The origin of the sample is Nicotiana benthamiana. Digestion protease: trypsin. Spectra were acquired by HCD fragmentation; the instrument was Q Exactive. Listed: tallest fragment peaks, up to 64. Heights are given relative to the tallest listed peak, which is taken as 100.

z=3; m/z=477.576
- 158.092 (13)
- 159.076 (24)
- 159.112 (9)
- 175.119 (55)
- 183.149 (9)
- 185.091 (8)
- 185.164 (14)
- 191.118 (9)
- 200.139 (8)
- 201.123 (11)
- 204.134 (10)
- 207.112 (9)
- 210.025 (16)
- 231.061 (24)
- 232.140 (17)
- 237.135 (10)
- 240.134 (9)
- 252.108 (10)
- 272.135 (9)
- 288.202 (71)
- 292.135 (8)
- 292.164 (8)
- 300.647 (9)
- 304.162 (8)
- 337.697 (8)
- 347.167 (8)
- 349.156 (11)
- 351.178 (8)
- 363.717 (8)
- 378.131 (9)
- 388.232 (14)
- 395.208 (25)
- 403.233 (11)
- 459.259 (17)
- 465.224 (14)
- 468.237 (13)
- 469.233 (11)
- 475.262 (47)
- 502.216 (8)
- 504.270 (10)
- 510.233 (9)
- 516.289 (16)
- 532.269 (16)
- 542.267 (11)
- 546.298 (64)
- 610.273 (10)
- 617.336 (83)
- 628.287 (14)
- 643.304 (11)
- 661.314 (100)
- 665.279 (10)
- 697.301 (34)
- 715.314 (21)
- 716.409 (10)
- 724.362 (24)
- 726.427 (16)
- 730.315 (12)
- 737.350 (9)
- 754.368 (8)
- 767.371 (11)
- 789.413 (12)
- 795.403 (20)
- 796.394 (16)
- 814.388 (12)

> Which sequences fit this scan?
VHNNYSVAASVNR, probability 99%

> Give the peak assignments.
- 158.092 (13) y1-NH3
- 159.076 (24) unknown
- 159.112 (9) unknown
- 175.119 (55) y1
- 183.149 (9) unknown
- 185.091 (8) unknown
- 185.164 (14) unknown
- 191.118 (9) unknown
- 200.139 (8) unknown
- 201.123 (11) unknown
- 204.134 (10) unknown
- 207.112 (9) unknown
- 210.025 (16) unknown
- 231.061 (24) unknown
- 232.140 (17) unknown
- 237.135 (10) b2
- 240.134 (9) unknown
- 252.108 (10) unknown
- 272.135 (9) y2-NH3
- 288.202 (71) unknown
- 292.135 (8) unknown
- 292.164 (8) unknown
- 300.647 (9) unknown
- 304.162 (8) unknown
- 337.697 (8) unknown
- 347.167 (8) unknown
- 349.156 (11) b6-H2O++
- 351.178 (8) b3
- 363.717 (8) unknown
- 378.131 (9) unknown
- 388.232 (14) y3
- 395.208 (25) unknown
- 403.233 (11) unknown
- 459.259 (17) unknown
- 465.224 (14) b4
- 468.237 (13) unknown
- 469.233 (11) unknown
- 475.262 (47) y4
- 502.216 (8) unknown
- 504.270 (10) unknown
- 510.233 (9) unknown
- 516.289 (16) unknown
- 532.269 (16) y10-NH3++
- 542.267 (11) unknown
- 546.298 (64) y5
- 610.273 (10) b5-H2O
- 617.336 (83) y6
- 628.287 (14) b5
- 643.304 (11) unknown
- 661.314 (100) unknown
- 665.279 (10) unknown
- 697.301 (34) b6-H2O
- 715.314 (21) b6
- 716.409 (10) y7
- 724.362 (24) unknown
- 726.427 (16) unknown
- 730.315 (12) unknown
- 737.350 (9) unknown
- 754.368 (8) unknown
- 767.371 (11) unknown
- 789.413 (12) unknown
- 795.403 (20) unknown
- 796.394 (16) unknown
- 814.388 (12) b7

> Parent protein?
non-specific serine/threonine protein kinase (LOC104245143, A0A1U7Y7C5, Nicotiana sylvestris), residues 75 to 87; the same sequence is also encoded elsewhere (other genes: 2).